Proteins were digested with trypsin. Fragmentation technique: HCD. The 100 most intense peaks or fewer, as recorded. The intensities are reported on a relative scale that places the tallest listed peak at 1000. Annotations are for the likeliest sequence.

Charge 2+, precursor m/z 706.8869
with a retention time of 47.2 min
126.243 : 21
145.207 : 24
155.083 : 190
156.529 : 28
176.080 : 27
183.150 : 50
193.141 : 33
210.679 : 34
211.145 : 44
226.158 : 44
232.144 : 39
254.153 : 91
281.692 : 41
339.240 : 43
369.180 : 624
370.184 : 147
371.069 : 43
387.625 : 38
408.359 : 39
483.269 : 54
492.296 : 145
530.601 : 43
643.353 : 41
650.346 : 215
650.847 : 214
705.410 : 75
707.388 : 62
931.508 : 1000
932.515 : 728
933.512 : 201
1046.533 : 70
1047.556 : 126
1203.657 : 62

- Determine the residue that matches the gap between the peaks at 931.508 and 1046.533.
  The step is 115.025; aspartate (D) has residue mass 115.027 and matches it.

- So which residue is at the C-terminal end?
  The residue is arginine (R).

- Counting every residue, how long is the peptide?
  13 amino acid residues.

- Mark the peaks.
  232.144: y2 | 492.296: y4 | 931.508: y8 | 1046.533: y9 | 650.346: y12 2+ | 211.145: b2 | 183.150: a2 | 155.083: internal PG | 254.153: internal PGV | 369.180: internal PGVD | 370.184: internal PGVD iso1 | 650.847: y12 2+ iso1 | 932.515: y8 iso1 | 933.512: y8 iso2

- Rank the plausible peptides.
  IPGVDPENVFIGR (99%)

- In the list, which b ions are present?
  b2.

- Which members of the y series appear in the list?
  y2, y4, y8, y9 and y12.

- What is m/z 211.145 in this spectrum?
  What appears at m/z 211.145 is b2, namely the first 2 residues (IP), charge 1+.